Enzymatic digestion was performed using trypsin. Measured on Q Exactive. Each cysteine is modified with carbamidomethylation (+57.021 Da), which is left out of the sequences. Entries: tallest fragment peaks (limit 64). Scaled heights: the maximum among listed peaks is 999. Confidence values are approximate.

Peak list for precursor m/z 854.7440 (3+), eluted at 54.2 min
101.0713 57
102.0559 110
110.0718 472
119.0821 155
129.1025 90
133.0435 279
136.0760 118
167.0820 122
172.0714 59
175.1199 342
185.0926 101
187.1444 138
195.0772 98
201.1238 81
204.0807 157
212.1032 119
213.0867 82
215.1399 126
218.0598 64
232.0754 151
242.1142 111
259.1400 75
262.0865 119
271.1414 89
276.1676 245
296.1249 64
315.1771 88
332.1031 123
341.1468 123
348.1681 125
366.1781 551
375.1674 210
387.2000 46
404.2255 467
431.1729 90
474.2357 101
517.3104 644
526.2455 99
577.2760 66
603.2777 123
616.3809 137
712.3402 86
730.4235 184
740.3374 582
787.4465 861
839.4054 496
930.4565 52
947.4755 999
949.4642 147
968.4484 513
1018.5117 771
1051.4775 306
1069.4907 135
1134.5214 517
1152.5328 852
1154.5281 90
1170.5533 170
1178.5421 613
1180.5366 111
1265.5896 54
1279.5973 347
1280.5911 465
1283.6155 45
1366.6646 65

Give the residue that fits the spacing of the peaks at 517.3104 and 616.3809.
With a residue mass of 99.0684, valine (V) matches the gap of 99.0705.

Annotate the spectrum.
y1 +R at 175.1199 | y2 +T at 276.1676 | y3 +Q at 404.2255 | y4 +I at 517.3104 | y5 +V at 616.3809 | y6 +N at 730.4235 | y7 +G at 787.4465 | y8 +C at 947.4755 | y8(2+) at 474.2357 | y9 +A at 1018.5117 | y10 +C at 1178.5421 | y11 +T at 1279.5973 | b3 +DIH at 366.1781 | b5 +PN at 577.2760 | b6 +Y at 740.3374 | b7 +V at 839.4054 | b8 +E at 968.4484 | b9 +T at 1069.4907 | b10 +T at 1170.5533 | y2-NH3 at 259.1400 | y3-NH3 at 387.2000 | y8-NH3 at 930.4565 | b3-H2O at 348.1681 | b9-H2O at 1051.4775 | b9-H2O(2+) at 526.2455 | b10-H2O at 1152.5328 | b12-H2O at 1366.6646 | a2 at 201.1238 | a6 at 712.3402 | int. GN at 172.0714 | int. TI-CO at 187.1444 | int. CA-CO at 204.0807 | int. PN at 212.1032 | int. TI at 215.1399 | int. CG at 218.0598 | int. CA at 232.0754 | int. TC at 262.0865 | int. GNV at 271.1414 | int. CGN at 332.1031 | int. PNY at 375.1674 | int. CGNV at 431.1729 | int. PNYVE at 603.2777 | imm. Q at 101.0713 | imm. E at 102.0559 | imm. H at 110.0718 | imm. C(cam) at 133.0435 | imm. Y at 136.0760 | y11 isotope at 1280.5911

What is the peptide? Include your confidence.
DIHPNYVETTITCACGNVIQTR
Match probability: 99%

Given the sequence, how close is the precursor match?
The theoretical m/z is 854.7407, which gives an error of +3.9 ppm.

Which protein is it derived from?
Large ribosomal subunit protein bL31 (rpmE, A0AA87NNQ2, Treponema medium), residues 4 to 25.